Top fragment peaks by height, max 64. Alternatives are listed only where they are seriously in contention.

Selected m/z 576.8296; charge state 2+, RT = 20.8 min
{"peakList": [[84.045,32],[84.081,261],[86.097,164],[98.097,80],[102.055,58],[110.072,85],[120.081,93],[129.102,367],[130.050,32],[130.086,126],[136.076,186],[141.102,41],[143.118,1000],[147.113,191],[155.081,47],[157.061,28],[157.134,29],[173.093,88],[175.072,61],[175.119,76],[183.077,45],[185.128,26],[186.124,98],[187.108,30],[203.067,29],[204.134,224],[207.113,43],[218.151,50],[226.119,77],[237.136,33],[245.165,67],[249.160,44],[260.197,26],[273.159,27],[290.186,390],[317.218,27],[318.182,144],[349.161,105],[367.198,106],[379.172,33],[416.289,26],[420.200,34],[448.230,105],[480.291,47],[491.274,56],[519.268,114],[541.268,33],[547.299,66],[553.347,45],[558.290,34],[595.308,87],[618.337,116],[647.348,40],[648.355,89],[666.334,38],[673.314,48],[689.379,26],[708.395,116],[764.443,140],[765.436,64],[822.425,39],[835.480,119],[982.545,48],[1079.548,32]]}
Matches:
* (+57.02)-IFAPNHVVAK - 85%
Mods: carbamidomethylation on the N-terminus; Chemical formula: C54H85N15O13; Precursor mass error: -0.4 ppm; Intensity explained: 60%; Cleavages seen: 8 of 9; Protein: Large ribosomal subunit protein eL20 (Rpl18a, P62717); Organism: Mus musculus; Precursor neutral mass: 1151.645 Da
Ions assigned:
- Imm-K-NH3, 84.08
- Imm-L/I, 86.10
- Imm-H, 110.07
- Imm-F, 120.08
- y1-H2O+, 129.10
- y1-NH3+, 130.09
- a1+, 143.12
- y1+, 147.11
- y2+, 218.15
- int HV, 237.14
- a2+, 290.19
- y3+, 317.22
- b2+, 318.18
- int PNH, 349.16
- y4+, 416.29
- int APNH, 420.20
- int PNHV, 448.23
- int PNHVV, 547.30
- y5+, 553.35
- int PNHVVA, 618.34
- y7+, 764.44
- y8+, 835.48
- y9+, 982.55

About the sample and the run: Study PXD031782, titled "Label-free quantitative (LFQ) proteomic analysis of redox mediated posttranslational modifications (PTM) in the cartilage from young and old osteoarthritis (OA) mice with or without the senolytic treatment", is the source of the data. The sample derives from Mus musculus. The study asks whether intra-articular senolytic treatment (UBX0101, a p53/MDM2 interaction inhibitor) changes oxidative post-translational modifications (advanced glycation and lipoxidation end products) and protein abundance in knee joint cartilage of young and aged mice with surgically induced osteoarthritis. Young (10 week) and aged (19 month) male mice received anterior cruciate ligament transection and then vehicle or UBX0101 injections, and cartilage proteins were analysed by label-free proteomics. Sample conditions: strain: C57BL/6; material: knee joint cartilage; health: osteoarthritis (anterior cruciate ligament transection). Cleaved with trypsin. For these measurements the instrument was Q Exactive HF.